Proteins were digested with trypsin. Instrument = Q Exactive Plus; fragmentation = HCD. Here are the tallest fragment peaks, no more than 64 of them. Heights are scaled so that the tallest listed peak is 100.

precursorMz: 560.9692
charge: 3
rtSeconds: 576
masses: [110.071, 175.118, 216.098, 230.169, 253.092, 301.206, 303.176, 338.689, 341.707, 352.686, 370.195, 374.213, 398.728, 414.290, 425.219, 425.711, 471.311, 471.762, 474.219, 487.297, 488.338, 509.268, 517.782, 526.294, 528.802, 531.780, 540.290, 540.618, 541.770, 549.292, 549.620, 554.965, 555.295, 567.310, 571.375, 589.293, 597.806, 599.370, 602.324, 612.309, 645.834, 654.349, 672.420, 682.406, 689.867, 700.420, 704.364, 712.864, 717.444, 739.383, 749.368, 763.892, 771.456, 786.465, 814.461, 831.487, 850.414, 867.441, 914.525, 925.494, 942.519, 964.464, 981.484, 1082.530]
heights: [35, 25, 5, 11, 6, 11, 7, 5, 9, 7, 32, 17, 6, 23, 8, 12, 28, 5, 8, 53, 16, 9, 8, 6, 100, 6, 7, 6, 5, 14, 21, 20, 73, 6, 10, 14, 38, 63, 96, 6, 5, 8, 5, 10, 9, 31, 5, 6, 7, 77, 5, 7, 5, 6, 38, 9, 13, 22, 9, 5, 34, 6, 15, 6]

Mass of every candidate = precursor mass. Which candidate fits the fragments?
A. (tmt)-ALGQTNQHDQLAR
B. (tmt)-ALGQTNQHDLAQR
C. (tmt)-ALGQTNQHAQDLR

Final answer: B, (tmt)-ALGQTNQHDLAQR. Matched b and y ions: 18 for A, 22 for B and 16 for C.

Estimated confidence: 99%
Ion assignments: 110.071 is imm H | 175.118 is y(1) | 216.098 is internal TN | 230.169 is cleaved tag | 253.092 is internal HD | 301.206 is b(1) | 303.176 is y(2) | 370.195 is y(6)(2+) | 374.213 is y(3) | 414.290 is b(2) | 425.219 is y(7)-H2O(2+) | 425.711 is y(7)-NH3(2+) | 471.311 is b(3) | 487.297 is y(4) | 531.780 is b(8)-NH3(2+) | 540.290 is b(8)(2+) | 541.770 is y(9)(2+) | 554.965 is prec-H2O(3+) | 555.295 is prec-NH3(3+) | 571.375 is a(4) | 589.293 is b(9)-NH3(2+) | 597.806 is b(9)(2+) | 599.370 is b(4) | 602.324 is y(5) | 645.834 is b(10)-NH3(2+) | 654.349 is b(10)(2+) | 672.420 is a(5) | 682.406 is b(5)-H2O | 689.867 is b(11)(2+) | 700.420 is b(5) | 739.383 is y(6) | 786.465 is a(6) | 814.461 is b(6) | 850.414 is y(7)-NH3 | 867.441 is y(7) | 914.525 is a(7) | 925.494 is b(7)-NH3 | 942.519 is b(7) | 964.464 is y(8)-NH3 | 981.484 is y(8) | 1082.530 is y(9)